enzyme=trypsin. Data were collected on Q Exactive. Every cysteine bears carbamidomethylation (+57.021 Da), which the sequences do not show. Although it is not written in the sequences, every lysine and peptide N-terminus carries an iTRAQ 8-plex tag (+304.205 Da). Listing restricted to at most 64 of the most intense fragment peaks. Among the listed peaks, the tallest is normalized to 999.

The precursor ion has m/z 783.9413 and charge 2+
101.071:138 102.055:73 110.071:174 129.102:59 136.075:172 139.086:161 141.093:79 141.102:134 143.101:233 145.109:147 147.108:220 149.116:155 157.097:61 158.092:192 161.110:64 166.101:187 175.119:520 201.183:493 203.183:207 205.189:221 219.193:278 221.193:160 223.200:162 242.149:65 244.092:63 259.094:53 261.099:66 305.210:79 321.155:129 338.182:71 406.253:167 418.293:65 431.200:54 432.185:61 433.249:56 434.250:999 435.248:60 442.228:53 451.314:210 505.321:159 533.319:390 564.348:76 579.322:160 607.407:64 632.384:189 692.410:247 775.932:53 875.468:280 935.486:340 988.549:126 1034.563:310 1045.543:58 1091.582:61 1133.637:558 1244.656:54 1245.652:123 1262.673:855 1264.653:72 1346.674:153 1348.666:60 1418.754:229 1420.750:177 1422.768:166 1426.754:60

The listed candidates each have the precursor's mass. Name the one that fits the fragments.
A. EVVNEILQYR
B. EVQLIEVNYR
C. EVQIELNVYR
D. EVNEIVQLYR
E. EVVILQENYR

Chosen: A (EVVNEILQYR). Matched b and y ion counts: 12 for A, 6 for B, 6 for C, 8 for D and 8 for E.

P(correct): 0.99
Peak annotations:
- 101.071: immonium Q
- 102.055: immonium E
- 136.075: immonium Y
- 158.092: y1-NH3
- 175.119: y1
- 242.149: internal LQ
- 244.092: internal NE
- 305.210: cleaved tag
- 321.155: y2-NH3
- 338.182: y2
- 406.253: a1
- 434.250: b1
- 442.228: internal VVNE
- 505.321: a2
- 533.319: b2
- 579.322: y4
- 632.384: b3
- 692.410: y5
- 875.468: b5
- 935.486: y7
- 988.549: b6
- 1034.563: y8
- 1133.637: y9